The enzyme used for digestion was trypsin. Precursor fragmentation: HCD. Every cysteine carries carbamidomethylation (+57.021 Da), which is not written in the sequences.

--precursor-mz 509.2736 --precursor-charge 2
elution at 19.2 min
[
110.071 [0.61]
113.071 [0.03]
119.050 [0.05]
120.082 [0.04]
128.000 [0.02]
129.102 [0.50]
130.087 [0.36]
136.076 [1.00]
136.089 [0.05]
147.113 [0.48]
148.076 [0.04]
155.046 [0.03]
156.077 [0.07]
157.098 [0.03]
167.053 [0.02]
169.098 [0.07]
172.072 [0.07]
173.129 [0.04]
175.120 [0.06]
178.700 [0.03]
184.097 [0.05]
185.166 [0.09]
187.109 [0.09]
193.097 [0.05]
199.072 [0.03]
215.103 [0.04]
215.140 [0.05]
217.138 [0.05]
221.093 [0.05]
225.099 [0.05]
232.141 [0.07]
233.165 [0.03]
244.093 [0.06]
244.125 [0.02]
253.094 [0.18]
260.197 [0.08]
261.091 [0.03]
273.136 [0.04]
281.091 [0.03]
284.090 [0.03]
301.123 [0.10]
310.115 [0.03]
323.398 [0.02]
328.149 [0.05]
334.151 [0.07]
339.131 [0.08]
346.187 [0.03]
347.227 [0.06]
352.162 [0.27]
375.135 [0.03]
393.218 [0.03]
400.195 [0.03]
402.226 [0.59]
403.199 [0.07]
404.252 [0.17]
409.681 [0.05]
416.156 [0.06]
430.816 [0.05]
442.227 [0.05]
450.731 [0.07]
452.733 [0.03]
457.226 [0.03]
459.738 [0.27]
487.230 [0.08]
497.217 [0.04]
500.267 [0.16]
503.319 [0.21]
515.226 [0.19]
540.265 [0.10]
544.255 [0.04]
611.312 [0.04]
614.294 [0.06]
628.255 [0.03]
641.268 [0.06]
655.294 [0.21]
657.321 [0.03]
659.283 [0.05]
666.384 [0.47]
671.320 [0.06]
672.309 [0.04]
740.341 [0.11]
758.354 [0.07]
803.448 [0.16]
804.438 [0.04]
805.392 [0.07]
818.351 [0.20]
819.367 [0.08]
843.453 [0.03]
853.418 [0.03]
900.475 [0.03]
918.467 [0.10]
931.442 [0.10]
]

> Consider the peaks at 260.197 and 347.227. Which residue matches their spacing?
Delta = 87.030; match: serine (S) (residue mass 87.032).

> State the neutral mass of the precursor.
A neutral mass of 1016.533 Da follows from (m/z − 1.00728) × 2.

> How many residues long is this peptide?
9 residues.

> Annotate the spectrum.
m/z 136.076: imm. Y
m/z 110.071: imm. H
m/z 402.226: y7(2+)
m/z 129.102: y1-H2O
m/z 147.113: y1
m/z 666.384: y6
m/z 130.087: y1-NH3
m/z 352.162: b3
m/z 459.738: y8(2+)
m/z 503.319: y5
m/z 515.226: b4
m/z 253.094: DH internal
m/z 404.252: y4
m/z 803.448: y7
m/z 500.267: parent-H2O(2+)
m/z 740.341: b7-H2O
m/z 918.467: y8
m/z 187.109: a2
m/z 260.197: y2
m/z 487.230: a4
m/z 758.354: b7
m/z 450.731: y8-H2O(2+)
m/z 334.151: b3-H2O
m/z 614.294: b5
m/z 347.227: y3
m/z 671.320: b6
m/z 416.156: DHY internal
m/z 225.099: DH-CO internal
m/z 497.217: b4-H2O
m/z 215.103: b2
m/z 157.098: VG internal
m/z 393.218: y7-H2O(2+)
m/z 853.418: b8-H2O

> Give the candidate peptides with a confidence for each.
VDHYVGSLK (firm)

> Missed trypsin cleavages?
Count: 0.

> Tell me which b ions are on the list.
b2, b3, b4, b5, b6 and b7.

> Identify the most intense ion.
You are looking at imm. Y at m/z 136.076, which corresponds to the immonium ion of tyrosine.

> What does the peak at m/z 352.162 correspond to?
Identity of m/z 352.162: b3 - the first 3 residues (VDH), charge 1+.